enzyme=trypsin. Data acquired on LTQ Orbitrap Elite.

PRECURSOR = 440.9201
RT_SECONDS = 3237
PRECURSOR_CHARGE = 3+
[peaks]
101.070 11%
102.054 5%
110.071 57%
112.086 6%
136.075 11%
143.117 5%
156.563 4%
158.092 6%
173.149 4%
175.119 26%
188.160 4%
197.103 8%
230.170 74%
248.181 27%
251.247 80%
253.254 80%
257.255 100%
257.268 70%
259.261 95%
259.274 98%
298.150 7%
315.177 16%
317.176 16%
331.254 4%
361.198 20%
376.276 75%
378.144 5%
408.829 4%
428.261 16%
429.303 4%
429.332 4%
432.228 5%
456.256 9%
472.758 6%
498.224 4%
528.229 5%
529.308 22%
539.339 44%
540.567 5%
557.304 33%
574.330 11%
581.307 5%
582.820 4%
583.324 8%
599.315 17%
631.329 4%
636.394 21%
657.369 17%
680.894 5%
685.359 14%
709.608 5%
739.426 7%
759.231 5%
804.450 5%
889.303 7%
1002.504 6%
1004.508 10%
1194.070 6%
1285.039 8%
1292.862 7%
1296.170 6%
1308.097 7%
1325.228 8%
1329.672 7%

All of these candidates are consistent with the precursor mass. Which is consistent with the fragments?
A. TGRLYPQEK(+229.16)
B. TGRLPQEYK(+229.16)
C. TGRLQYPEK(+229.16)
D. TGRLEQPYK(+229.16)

D

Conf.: very strong
Fragment annotation: imm. Q at 101.070; imm. E at 102.054; imm. R-NH3 at 112.086; imm. Y at 136.075; b3++ at 158.092; cleaved tag at 230.170; b3-NH3 at 298.150; b3 at 315.177; y1 at 376.276; b4 at 428.261; a5 at 529.308; y2 at 539.339; b5 at 557.304; y3 at 636.394; a6 at 657.369; b6 at 685.359